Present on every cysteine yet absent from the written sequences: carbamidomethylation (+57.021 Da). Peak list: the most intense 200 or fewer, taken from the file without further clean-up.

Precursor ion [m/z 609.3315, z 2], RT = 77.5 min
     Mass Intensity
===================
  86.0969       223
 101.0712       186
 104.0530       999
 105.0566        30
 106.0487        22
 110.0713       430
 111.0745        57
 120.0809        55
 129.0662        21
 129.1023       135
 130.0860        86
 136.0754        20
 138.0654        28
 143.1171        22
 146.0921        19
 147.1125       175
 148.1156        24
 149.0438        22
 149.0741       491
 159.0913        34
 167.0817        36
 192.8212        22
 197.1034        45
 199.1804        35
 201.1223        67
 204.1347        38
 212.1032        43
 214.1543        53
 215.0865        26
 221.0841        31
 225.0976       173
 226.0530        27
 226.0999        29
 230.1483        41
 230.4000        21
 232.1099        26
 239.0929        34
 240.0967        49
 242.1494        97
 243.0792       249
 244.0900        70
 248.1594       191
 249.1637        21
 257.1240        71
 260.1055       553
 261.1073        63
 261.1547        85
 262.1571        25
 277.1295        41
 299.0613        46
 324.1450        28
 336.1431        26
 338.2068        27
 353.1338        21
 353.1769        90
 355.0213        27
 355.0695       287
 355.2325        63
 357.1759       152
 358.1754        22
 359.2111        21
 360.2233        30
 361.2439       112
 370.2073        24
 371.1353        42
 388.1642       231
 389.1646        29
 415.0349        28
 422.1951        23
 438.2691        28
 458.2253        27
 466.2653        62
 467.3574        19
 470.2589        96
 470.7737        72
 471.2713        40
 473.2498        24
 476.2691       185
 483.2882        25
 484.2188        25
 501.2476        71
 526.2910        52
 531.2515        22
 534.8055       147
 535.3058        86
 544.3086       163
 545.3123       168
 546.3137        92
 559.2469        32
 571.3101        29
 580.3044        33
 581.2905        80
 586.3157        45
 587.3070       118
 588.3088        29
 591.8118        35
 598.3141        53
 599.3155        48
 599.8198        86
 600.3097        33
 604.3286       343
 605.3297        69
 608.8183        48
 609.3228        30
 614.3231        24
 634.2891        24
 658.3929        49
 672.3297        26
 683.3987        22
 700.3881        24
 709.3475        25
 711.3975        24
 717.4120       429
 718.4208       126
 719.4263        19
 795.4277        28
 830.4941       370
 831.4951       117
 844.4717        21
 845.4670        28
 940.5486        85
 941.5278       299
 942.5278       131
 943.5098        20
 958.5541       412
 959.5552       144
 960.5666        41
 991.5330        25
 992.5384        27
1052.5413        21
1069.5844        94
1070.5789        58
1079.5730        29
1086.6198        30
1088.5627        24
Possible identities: {"MQQLIQDITK": "very strong, 99%"}
Modified residues: none
Elemental formula: C52H92N14O17S
Monoisotopic mass: 1216.6486 Da
Precursor mass error: -0.1 ppm
Bond coverage: 9 of 9
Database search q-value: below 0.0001
Source protein: Large ribosomal subunit protein bL19 (rplS, A0ABM5LW99)
Location: 1-10
Taxon: Bacillus atrophaeus
Measured neutral mass: 1216.648 Da
Identified fragments: 147.11 (y1 +K); 248.16 (y2 +T); 361.24 (y3 +I); 476.27 (y4 +D); 604.33 (y5 +Q); 717.41 (y6 +I); 359.21 (y6^2); 830.49 (y7 +L); 958.55 (y8 +Q); 1086.62 (y9 +Q); 260.11 (b2 +MQ); 388.16 (b3 +Q); 501.25 (b4 +L); 129.10 (y1-H2O); 130.09 (y1-NH3); 230.15 (y2-H2O); 586.32 (y5-H2O); 587.31 (y5-NH3); 700.39 (y6-NH3); 940.55 (y8-H2O); 941.53 (y8-NH3); 470.77 (y8-H2O^2); 1069.58 (y9-NH3); 534.81 (y9-H2O^2); 243.08 (b2-NH3); 371.14 (b3-NH3); 484.22 (b4-NH3); 232.11 (a2); 473.25 (a4); 214.15 (QL-CO internal); 242.15 (QL internal); 244.09 (QD internal); 257.12 (QQ internal); 355.23 (QLI internal); 357.18 (IQD internal); 370.21 (QQL internal); 458.23 (QDIT internal); 470.26 (LIQD internal); 483.29 (QQLI internal); 86.10 (immonium L/I); 101.07 (immonium Q); 104.05 (immonium M); 105.06 (immonium M isotope); 148.12 (y1 isotope); 249.16 (y2 isotope); 261.11 (b2 isotope); 358.18 (IQD internal isotope); 389.16 (b3 isotope); 471.27 (y8-H2O^2 isotope); 535.31 (y9-H2O^2 isotope); 588.31 (y5-NH3 isotope); 605.33 (y5 isotope); 718.42 (y6 isotope); 719.43 (y6 2nd isotope); 831.50 (y7 isotope); 942.53 (y8-NH3 isotope); 959.56 (y8 isotope); 960.57 (y8 2nd isotope); 1070.58 (y9-NH3 isotope)

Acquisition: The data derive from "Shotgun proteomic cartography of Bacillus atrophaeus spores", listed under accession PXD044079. The material is from Bacillus atrophaeus ATCC 9372. Experimental condition: strain: ATCC 9372; material: spores; extract: SDS-PAGE single band, trypsin digest. Digestion was done with trypsin. Run on Q Exactive HF.